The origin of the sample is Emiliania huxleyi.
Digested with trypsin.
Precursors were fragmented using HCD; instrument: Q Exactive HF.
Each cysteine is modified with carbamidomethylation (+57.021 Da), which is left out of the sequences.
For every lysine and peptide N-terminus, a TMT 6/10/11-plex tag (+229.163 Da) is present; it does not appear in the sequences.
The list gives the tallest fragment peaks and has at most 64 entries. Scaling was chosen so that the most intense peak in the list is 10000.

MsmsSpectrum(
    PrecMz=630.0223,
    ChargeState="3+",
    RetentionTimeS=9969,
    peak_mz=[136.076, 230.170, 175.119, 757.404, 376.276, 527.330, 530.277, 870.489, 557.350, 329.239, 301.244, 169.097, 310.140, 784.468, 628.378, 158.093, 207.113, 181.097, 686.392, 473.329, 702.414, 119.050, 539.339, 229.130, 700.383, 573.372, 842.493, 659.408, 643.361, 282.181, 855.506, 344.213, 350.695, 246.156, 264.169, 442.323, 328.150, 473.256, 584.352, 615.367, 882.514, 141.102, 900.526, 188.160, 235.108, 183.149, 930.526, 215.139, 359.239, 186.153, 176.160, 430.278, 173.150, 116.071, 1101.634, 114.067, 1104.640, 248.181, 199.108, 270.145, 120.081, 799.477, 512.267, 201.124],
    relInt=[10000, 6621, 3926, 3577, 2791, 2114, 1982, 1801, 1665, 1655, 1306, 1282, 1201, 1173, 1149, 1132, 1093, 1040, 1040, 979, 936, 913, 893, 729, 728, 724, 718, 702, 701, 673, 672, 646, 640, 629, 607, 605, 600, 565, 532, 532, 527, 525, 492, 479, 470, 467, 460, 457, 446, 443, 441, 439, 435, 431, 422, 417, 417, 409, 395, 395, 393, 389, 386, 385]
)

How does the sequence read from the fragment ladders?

In neutral form, the 3+ precursor at m/z 630.0223 has a mass of 1887.045 Da.

Starting from water plus a proton (19.018), the y series reads from the C-terminus:
y1 175.119: +156.101 = R
y2 246.156: +71.037 = A
y3 359.239: +113.083 = L/I
y4 430.278: +71.039 = A
y5 527.330: +97.052 = P
y6 628.378: +101.048 = T
y 784.468: +156.090 = a mass that would fit R, or G + V
y 855.506: +71.038 = A
Remaining mass between the last y ion and MH+: 1032.55 = an unassigned stretch

Beginning at a proton (1.007), read the b ions from the N-terminus:
b1 344.213: +343.206 = N with the terminal +229.16
b2 473.256: +129.043 = E
b3 530.277: +57.021 = G
b4 643.361: +113.084 = L/I
b5 700.383: +57.022 = G
b6 757.404: +57.021 = G
b7 870.489: +113.085 = L/I

From b 870.489, y 855.506 and the neutral mass: 163.06 = Y

These singly charged ions give only part of the sequence: NEGLGGLYA<gap 156.090>TPALAR. Each L may be isoleucine.

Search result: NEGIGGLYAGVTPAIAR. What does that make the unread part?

156.090 Da is GV, whose residues add up to 156.090.
Calculated mass 1887.042 Da; observed 1887.045 Da.

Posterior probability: 99%
Peaks accounted for: imm Y 136.08 | internal-PA-CO 141.10 | y1-NH3 158.09 | internal-PA 169.10 | y1 175.12 | internal-TP-H2O 181.10 | internal-TP 199.11 | internal-VT 201.12 | internal-YA-CO 207.11 | y2-NH3 229.13 | cleaved tag 230.17 | internal-YA 235.11 | y2 246.16 | y5^2 264.17 | internal-TPA 270.15 | internal-PAI 282.18 | b1 344.21 | y3 359.24 | y4 430.28 | b2 473.26 | b3-H2O 512.27 | y5 527.33 | b3 530.28 | a4 615.37 | y6 628.38 | b4 643.36 | b5 700.38 | b6 757.40 | y8 784.47 | a7 842.49 | y9 855.51 | b7 870.49